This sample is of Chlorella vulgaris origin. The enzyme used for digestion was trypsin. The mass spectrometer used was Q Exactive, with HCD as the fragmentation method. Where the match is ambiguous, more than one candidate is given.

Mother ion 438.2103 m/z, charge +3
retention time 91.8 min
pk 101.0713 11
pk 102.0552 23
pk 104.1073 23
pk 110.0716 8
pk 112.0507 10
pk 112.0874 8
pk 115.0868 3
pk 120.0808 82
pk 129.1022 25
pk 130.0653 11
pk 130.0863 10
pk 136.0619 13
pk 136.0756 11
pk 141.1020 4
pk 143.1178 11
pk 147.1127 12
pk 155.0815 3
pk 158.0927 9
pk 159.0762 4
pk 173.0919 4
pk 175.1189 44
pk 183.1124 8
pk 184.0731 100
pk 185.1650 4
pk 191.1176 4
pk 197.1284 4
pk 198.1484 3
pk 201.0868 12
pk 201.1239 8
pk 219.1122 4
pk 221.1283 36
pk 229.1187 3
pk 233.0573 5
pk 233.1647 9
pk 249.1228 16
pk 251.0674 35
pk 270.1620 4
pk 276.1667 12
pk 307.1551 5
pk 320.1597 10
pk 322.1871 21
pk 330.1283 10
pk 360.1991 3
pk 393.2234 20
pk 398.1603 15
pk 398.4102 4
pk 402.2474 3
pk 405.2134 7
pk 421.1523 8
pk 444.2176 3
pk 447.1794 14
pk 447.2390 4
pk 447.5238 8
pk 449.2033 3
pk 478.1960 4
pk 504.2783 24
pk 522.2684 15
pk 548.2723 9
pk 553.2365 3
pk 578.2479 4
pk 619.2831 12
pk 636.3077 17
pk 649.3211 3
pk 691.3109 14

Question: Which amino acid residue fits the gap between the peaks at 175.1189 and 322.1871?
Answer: That is a gap of 147.0682, so it matches phenylalanine (F) (residue mass 147.0684).

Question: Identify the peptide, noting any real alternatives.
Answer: TFAEEVNEAFR
Confidence in the match: 99%

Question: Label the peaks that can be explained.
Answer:
| m/z | ion |
|---|---|
| 120.0808 | imm(F) |
| 175.1189 | y(1) |
| 221.1283 | a(2) |
| 102.0552 | imm(E) |
| 322.1871 | y(2) |
| 393.2234 | y(3) |
| 636.3077 | y(5) |
| 249.1228 | b(2) |
| 522.2684 | y(4) |
| 619.2831 | y(5)-NH3 |
| 330.1283 | internal AEE |
| 320.1597 | b(3) |
| 158.0927 | y(1)-NH3 |
| 112.0874 | imm(R-NH3) |
| 578.2479 | b(5) |
| 449.2033 | b(4) |

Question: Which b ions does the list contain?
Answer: b2, b3, b4 and b5.